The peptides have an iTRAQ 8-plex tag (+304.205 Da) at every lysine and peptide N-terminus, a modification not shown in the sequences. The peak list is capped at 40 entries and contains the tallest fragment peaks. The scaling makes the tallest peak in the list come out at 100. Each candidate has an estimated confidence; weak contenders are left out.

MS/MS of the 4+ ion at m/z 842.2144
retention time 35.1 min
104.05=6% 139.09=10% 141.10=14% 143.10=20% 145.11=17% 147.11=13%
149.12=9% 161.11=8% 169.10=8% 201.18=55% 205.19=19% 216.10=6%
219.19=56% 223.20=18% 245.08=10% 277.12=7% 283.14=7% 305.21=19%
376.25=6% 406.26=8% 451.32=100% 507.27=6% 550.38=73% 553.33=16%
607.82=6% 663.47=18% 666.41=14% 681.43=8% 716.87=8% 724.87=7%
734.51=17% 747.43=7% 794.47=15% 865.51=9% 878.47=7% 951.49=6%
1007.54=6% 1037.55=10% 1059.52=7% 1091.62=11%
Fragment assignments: y1 (451.32); y2 (550.38); intact tag (305.21); y3 (663.47); y4 (734.51); b2 (553.33); b4 (794.47); b3 (666.41); int DE (245.08); b7 (1037.55); b5 (865.51); b1 (406.26); int EF (277.12); b14^2+ (1007.54)
Leading candidate: TFLQAGDSDGDGKIGVDEFAALVK, highly likely, 90%
Mods: only the fixed ones
Chemical formula: C129[13C]21H241N36[15N]3O47
Explained intensity: 48%
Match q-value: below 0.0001
Source protein: Parvalbumin (A0A3Q1EDK8)
Residues: 85-108
Neutral mass: 3364.828 Da

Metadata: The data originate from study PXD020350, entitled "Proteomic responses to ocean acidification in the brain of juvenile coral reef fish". Origin (species): Acanthochromis polyacanthus. Recorded for this sample: material: whole brain; time: juvenile, 5 weeks old; extract: protein, tryptic peptides, SCX fractionated; mixed channels: control and elevated CO2 (short-term, long-term, inter-generational) for sensitive and tolerant parental phenotypes. Digestion enzyme: trypsin. Measured on Q Exactive HF.